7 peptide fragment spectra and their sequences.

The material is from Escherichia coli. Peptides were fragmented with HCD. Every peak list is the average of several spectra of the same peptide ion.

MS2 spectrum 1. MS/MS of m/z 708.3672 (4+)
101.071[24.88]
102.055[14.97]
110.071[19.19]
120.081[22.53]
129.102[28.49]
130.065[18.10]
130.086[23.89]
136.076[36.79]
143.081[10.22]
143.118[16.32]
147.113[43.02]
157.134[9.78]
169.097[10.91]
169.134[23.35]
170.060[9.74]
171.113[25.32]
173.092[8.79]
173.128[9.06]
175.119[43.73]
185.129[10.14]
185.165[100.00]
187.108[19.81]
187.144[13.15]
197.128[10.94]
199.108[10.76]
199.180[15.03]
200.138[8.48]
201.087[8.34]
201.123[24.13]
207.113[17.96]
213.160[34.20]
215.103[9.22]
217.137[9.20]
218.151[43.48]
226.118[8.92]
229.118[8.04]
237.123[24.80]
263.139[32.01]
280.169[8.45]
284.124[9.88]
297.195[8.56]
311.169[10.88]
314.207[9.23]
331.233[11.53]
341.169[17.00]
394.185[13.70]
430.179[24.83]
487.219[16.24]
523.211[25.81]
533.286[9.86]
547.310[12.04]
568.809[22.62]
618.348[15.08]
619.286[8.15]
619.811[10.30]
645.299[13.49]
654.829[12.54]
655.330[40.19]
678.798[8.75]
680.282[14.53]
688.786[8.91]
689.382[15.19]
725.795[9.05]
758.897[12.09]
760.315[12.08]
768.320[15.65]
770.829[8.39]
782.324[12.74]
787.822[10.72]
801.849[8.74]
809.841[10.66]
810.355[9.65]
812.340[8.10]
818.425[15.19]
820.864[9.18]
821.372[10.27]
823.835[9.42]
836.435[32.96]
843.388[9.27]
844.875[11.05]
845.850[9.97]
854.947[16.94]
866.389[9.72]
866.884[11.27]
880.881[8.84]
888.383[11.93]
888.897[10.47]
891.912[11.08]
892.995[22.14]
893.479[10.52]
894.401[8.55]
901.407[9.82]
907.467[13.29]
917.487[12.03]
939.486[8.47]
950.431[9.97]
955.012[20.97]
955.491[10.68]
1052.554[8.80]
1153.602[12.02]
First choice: (cm)-LVTYQTDANGQPVNQILVEAATDIAK, 90%
Chemical formula: C123H200N32O44; Backbone bonds with an ion: 9 of 25
Ion assignments:
y2 218.15
y1 147.11
Y immonium 136.08
y1-H2O 129.10
Q immonium 101.07
y2-NH3 201.12
y1-NH3 130.09
y7 689.38
y8 818.43
y6 618.35
E immonium 102.06
y5 547.31
y9 917.49
y3 331.23
b8 950.43
y3-NH3 314.21
y2-H2O 200.14

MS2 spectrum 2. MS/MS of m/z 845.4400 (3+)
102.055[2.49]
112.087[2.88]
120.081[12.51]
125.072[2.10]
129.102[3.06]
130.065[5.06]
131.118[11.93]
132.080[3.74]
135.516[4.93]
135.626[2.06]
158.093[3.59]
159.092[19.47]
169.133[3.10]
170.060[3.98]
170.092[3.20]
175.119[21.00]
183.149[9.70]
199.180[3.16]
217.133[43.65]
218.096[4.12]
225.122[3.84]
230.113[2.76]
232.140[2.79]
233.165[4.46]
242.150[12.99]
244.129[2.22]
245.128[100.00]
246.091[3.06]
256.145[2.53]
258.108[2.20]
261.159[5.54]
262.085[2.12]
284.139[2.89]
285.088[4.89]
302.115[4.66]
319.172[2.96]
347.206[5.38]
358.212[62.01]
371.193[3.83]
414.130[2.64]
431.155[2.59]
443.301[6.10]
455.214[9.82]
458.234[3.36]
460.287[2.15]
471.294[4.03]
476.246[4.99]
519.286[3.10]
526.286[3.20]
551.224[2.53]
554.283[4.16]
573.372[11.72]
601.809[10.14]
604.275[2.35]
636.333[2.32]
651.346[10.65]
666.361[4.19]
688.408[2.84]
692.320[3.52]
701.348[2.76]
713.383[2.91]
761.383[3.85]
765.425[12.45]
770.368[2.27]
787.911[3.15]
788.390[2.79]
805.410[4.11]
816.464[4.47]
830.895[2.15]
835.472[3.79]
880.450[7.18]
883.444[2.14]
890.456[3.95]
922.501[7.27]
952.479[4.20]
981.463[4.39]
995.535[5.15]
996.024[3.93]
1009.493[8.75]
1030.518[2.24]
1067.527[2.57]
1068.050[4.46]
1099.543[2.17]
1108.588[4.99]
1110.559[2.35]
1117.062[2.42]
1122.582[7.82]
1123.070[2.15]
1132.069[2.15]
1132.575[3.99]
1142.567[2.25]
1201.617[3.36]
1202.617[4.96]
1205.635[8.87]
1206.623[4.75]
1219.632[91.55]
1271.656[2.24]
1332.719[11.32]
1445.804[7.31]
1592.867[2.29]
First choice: LQESSPLPVLGAVPWSFDLIATR + a potassium ion in place of a proton (+37.956 Da) (site open), 90%
Ion assignments:
y1 175.12
W immonium 159.09
b2 242.15
F immonium 120.08
y5 573.37
y10 1205.64
y8 922.50
y3 347.21
y9 1108.59
y22-NH3 2+ 1202.62
y10 isotope 1206.62
b2-NH3 225.12
y7 835.47
y1-NH3 158.09
R-NH3 immonium 112.09
y6 688.41
b11-NH3 1142.57
y4 460.29

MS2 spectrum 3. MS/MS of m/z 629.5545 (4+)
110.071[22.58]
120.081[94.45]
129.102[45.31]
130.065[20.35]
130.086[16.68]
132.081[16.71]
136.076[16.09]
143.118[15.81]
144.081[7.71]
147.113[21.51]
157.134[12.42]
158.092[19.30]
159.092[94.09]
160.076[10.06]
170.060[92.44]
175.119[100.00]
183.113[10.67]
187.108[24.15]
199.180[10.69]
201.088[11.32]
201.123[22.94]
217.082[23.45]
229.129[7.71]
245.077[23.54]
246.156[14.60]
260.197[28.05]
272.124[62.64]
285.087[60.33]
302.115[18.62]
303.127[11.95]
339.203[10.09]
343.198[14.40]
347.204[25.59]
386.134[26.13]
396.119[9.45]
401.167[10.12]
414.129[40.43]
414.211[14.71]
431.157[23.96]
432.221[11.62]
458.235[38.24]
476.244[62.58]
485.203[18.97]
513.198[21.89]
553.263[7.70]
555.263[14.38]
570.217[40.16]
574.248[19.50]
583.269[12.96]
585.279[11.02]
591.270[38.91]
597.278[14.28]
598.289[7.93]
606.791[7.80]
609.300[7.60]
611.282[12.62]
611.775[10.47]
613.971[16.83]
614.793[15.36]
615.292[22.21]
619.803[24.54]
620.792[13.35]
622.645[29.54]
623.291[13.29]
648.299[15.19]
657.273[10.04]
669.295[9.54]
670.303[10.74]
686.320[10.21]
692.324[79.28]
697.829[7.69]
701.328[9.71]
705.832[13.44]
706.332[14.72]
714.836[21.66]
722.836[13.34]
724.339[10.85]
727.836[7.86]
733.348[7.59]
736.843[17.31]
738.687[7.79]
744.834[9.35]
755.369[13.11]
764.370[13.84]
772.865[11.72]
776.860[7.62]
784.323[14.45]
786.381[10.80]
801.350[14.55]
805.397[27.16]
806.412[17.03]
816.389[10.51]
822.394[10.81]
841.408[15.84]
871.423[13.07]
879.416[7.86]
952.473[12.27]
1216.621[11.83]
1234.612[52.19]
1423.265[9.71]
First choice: WDEVGVDVVAEATGLFLTDETAR with a sodium ion in place of a proton (+21.982 Da) (unlocalised), 99%
Ion assignments:
y1 175.12
F immonium 120.08
W immonium 159.09
y6 692.32
int. GVD 272.12
y4 476.24
y5 591.27
y4-H2O 458.24
y7 805.40
y3 347.20
b3 431.16
y13-NH3 2+ 714.84
y5-NH3 574.25
y1-NH3 158.09
b2 302.12
y7 isotope 806.41
y2 246.16
b7 801.35
int. ATGL 343.20
y8 952.47
b6 686.32
int. DEVG 401.17
y2-NH3 229.13

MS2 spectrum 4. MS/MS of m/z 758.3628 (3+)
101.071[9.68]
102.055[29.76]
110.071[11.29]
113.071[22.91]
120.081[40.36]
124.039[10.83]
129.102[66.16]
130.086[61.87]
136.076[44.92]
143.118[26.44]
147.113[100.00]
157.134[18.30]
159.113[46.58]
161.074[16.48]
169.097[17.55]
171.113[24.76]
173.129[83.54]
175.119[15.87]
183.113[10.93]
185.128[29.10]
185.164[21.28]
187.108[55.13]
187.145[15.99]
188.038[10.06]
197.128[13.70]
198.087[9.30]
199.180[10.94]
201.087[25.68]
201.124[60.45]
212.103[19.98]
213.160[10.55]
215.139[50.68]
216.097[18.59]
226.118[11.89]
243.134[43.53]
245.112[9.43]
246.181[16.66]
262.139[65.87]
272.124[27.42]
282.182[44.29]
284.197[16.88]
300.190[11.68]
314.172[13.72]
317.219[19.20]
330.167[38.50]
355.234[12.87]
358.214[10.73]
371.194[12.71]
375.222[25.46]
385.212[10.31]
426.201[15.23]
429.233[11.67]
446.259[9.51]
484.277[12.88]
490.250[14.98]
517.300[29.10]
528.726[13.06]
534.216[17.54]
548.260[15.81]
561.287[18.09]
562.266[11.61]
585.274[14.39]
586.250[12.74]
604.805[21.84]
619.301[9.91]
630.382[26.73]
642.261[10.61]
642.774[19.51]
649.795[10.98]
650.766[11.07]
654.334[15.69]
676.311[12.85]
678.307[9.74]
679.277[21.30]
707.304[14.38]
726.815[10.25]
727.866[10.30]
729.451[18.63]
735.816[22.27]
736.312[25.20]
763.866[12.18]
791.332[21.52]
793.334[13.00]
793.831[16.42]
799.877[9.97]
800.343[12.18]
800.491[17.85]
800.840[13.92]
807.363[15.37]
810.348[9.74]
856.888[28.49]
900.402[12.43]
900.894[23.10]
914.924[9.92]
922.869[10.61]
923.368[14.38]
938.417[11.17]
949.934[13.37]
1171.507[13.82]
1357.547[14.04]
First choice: VSLELGGNAPFIVFDDADLDK, carrying a potassium ion in place of a proton (+37.956 Da) at an undetermined site, 99%
Ion assignments:
y1 147.11
y1-H2O 129.10
y2 262.14
y1-NH3 130.09
b2 187.11
a2 159.11
b3-H2O 282.18
F immonium 120.08
y3 375.22
y7 791.33
y5 561.29
b2-H2O 169.10
y4 490.25
y6 676.31
b3 300.19
b5-H2O 562.27
y8 938.42
int. PFI 358.21
y2-NH3 245.11

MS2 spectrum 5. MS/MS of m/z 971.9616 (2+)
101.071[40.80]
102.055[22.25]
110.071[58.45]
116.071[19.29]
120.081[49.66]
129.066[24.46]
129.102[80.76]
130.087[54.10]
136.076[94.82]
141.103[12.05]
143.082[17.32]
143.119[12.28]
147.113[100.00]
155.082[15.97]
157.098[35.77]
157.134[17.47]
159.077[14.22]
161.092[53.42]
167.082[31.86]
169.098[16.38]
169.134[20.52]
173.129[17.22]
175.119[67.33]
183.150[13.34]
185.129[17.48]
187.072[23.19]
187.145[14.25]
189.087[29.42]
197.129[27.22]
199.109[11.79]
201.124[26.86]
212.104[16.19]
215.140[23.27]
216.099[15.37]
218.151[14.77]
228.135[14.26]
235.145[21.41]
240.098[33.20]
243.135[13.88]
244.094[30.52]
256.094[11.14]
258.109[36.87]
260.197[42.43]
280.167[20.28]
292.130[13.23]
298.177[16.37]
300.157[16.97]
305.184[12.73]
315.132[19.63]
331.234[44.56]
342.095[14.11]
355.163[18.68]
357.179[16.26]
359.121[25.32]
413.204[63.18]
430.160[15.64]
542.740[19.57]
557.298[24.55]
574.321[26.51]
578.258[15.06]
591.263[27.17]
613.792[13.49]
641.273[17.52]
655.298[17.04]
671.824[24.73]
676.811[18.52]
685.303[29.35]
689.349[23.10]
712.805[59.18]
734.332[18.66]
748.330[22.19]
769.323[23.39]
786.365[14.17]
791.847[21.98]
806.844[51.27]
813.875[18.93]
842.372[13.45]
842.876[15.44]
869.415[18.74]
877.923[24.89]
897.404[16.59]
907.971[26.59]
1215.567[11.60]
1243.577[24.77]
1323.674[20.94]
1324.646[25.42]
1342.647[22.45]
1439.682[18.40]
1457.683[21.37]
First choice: TSPSIDVAFQAVDQDALK with a potassium ion in place of a proton (+37.956 Da) (unlocalised), 99%
Ion assignments:
y1 147.11
y1-H2O 129.10
int. PSID 413.20
y1-NH3 130.09
a2 161.09
F immonium 120.08
y3 331.23
y2 260.20
Q immonium 101.07
b2 189.09
y5 574.32
y16 2+ 877.92
y11 1243.58
y12 2+ 671.82
y5-NH3 557.30
y12 1342.65
y13 1457.68
int. PSI-H2O 280.17
int. QDA 315.13
y16-NH3 2+ 869.42
b4-H2O 355.16
int. DAL 300.16
y8 897.40
int. PSI 298.18
y10-NH3 2+ 578.26

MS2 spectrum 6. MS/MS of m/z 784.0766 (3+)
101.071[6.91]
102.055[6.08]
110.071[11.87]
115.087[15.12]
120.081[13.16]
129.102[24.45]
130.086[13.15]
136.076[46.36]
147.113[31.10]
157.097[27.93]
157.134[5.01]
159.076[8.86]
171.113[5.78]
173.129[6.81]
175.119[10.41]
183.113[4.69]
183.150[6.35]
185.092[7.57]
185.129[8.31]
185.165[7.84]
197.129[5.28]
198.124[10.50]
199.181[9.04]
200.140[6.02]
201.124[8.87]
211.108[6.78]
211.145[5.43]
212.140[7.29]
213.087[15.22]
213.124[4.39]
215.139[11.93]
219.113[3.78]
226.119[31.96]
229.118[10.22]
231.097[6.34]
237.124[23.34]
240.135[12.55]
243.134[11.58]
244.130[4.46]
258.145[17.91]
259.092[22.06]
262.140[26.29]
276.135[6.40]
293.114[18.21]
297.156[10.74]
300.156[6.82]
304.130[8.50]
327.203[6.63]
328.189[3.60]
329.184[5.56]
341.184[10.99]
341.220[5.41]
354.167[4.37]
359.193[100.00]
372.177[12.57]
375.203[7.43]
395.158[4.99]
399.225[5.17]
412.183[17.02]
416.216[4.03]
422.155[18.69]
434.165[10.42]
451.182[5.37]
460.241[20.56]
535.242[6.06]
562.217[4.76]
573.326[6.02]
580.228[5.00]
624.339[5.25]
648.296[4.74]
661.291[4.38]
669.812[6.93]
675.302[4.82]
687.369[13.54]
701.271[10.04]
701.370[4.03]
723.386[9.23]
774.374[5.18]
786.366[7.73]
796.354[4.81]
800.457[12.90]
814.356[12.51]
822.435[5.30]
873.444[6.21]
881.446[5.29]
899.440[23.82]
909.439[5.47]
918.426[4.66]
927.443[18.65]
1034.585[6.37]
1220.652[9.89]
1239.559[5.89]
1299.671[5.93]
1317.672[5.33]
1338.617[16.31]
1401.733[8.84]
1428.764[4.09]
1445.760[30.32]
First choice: VGTYEELIPQADLVINLTPDK and a sodium ion in place of a proton (+21.982 Da), position not fixed by the fragments, 99%
Ion assignments:
y3 359.19
Y immonium 136.08
y1 147.11
b2 157.10
y2 262.14
a2 129.10
a8 899.44
y4 460.24
b8 927.44
b3 258.15
int. PQAD 412.18
b12 1338.62
y6 687.37
y1-NH3 130.09
y7 800.46
b3-H2O 240.14
b7 814.36
y3-H2O 341.18
int. PQA 297.16
b6 701.27
a7 786.37
Q immonium 101.07
int. ADL 300.16
int. VIN 327.20
E immonium 102.06
y5 573.33
int. NLT 329.18
b8-H2O 909.44
int. INL 341.22
int. GTYE 451.18
int. PQADLV 624.34
int. ADLV 399.23
b7-H2O 796.35
y2-H2O 244.13
int. DLV 328.19

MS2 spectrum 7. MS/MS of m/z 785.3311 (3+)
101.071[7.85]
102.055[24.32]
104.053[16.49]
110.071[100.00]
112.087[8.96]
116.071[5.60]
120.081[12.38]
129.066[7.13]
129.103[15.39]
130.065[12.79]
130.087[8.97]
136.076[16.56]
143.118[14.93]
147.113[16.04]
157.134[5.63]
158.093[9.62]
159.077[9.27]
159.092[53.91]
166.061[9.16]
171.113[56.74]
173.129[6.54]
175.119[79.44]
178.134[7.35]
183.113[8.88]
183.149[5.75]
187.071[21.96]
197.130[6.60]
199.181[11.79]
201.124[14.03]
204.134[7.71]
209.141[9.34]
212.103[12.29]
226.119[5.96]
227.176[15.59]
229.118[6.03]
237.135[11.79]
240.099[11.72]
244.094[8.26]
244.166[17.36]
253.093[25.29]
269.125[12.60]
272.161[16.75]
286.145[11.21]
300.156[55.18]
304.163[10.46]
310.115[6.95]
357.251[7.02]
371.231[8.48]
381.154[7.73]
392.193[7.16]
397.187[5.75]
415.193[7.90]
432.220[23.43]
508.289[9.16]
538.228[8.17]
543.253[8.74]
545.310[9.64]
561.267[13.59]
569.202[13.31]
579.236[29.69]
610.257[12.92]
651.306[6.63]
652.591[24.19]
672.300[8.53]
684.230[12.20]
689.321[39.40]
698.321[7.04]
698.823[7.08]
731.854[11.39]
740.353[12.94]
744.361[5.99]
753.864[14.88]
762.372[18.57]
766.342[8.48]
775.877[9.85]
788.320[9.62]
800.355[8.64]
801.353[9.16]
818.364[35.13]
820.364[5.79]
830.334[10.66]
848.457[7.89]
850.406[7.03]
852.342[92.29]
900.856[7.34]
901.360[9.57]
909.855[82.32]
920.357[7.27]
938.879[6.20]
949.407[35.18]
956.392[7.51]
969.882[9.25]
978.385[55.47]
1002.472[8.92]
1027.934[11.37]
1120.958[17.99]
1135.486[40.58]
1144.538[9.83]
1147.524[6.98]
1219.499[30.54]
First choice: IGEVHDGAATMDWMEQEQER plus a sodium ion in place of a proton (+21.982 Da), site not determined, 99%
Ion assignments:
H immonium 110.07
y15 2+ 909.86
y1 175.12
b2 171.11
y16 2+ 978.39
b3 300.16
W immonium 159.09
y8 1135.49
y5 689.32
y7 949.41
y6 818.36
b12 1219.50
E immonium 102.06
y3 432.22
int. GE 187.07
y19 2+ 1120.96
a3 272.16
M immonium 104.05
a2 143.12
int. EV-CO 201.12
y4 561.27
b12 2+ 610.26
int. VH 237.14
int. GEV 286.15
y2 304.16
y1-NH3 158.09
y15-H2O 2+ isotope 901.36
int. VH-CO 209.14
int. GE-CO 159.08
y16-NH3 2+ 969.88
b8 801.35
R-NH3 immonium 112.09
y4-H2O 543.25
y6-H2O 800.36
y5-NH3 672.30
y3-NH3 415.19
Q immonium 101.07
y15-H2O 2+ 900.86
int. GA 129.07
int. EV 229.12